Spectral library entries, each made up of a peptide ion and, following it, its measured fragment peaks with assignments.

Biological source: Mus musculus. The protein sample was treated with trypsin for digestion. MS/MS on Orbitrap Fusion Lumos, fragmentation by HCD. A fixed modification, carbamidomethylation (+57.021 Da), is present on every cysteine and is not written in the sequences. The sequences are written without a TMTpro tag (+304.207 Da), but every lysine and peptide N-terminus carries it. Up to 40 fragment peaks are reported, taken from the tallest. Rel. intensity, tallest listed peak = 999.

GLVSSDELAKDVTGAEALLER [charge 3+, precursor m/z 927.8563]
175.119|677 = y1
178.254|160
178.264|468
230.170|603
305.215|277 = tag ion
362.236|373 = b1
417.248|140 = y3
447.326|176 = a2
451.321|150
475.320|522 = b2
574.389|670 = b3
601.367|441 = y5
661.424|220 = b4
729.303|144
804.978|284 = b10^2
858.470|388 = y8
862.489|540 = b11^2
863.481|483 = b6
895.522|194 = y14^2
912.026|138 = b12^2
922.187|213 = precursor-17^3
959.518|533 = y9
960.043|178 = y15^2
960.538|473
992.523|434 = b7
1002.666|141
1058.585|999 = y10
1091.102|173 = b16^2
1105.086|259
1105.606|225 = b8
1126.615|150 = b17^2
1173.613|533 = y11
1176.636|175 = b9
1183.660|169
1276.699|142
1277.199|254
1311.213|239
1311.711|789
1312.719|896
1676.943|164 = y13
Chance of being right: 0.99

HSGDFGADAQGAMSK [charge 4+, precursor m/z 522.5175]
101.071|46 = Q immonium
104.053|103 = M immonium
178.259|48
230.170|55
297.666|55
305.214|44 = tag ion
323.225|64
351.181|137 = b4^2
381.213|98
410.717|71
424.715|62 = b5^2
442.274|58 = b1
447.289|63
449.880|48
451.320|247 = y1
453.226|282 = b6^2
488.744|190 = b7^2
513.716|43
537.253|57 = b8-18^2
538.353|509 = y2
545.757|61
546.258|999 = b8^2
581.284|68
581.777|217 = b9^2
590.290|97
594.324|86
636.801|40 = b10-18^2
645.807|58 = b10^2
665.804|46 = b11-17^2
669.393|198 = y3
674.317|175 = b11^2
701.353|81 = b4
787.408|69
797.455|41 = y5
887.362|69
888.499|43
889.498|59
976.481|38 = b7
1091.506|41 = b8
1162.548|39 = b9
Chance of being right: 0.99

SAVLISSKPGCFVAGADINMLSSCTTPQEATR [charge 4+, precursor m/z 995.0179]
175.119|168 = y1
178.264|195
230.171|134
305.214|160 = tag ion
323.225|194
325.187|110
347.205|145 = y3
388.288|117
451.320|235
463.284|132 = b2
538.353|475
562.353|310 = b3
637.421|219
675.438|382 = b4
683.951|117
688.942|195 = b8-18^2
689.443|215 = b8-18^2+i
697.948|999 = b8^2
701.358|600 = y6
708.460|157
779.495|226
788.522|184 = b5
802.407|206 = y7
875.374|132
880.244|142
903.453|189 = y8
908.517|180
928.535|125 = b12^2
929.037|158 = b12^2+i
978.069|184 = b13^2
1013.584|117 = b14^2
1014.089|161 = b14^2+i
1063.483|150 = y9
1135.129|109 = b17^2
1135.632|205 = b17^2+i
1150.519|210 = y10
1172.996|107
1210.683|121
1237.547|350 = y11
1350.636|123 = y12
Chance of being right: 0.99

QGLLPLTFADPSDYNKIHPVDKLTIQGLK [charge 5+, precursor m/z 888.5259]
120.081|99 = F immonium
178.264|58
183.149|114 = internal-LP-28
211.144|100 = internal-LP
221.129|60
230.171|91
294.182|190 = internal-PLT-18
305.215|86 = tag ion
312.192|125 = internal-PLT
388.289|66
407.262|46
418.299|115
433.274|86 = b1
451.321|113 = y1
490.295|237 = b2
575.385|138 = a3
602.378|39
603.380|617 = b3
621.427|103 = y3
645.327|47 = internal-PLTFAD
688.470|82 = a4
715.462|66
716.464|999 = b4
732.458|36 = y4-17
749.485|81 = y4
755.006|51 = y8^2
770.708|35
775.506|51
838.543|65
862.567|50 = y5
910.580|174 = y11^2
926.601|65 = b6
963.620|59 = y6
979.113|40 = y12^2
1009.528|41 = internal-PSDYNK
1009.640|48 = b7-18
1026.945|119 = y19^3
1027.633|50
1122.612|52
1259.672|59
Chance of being right: 0.99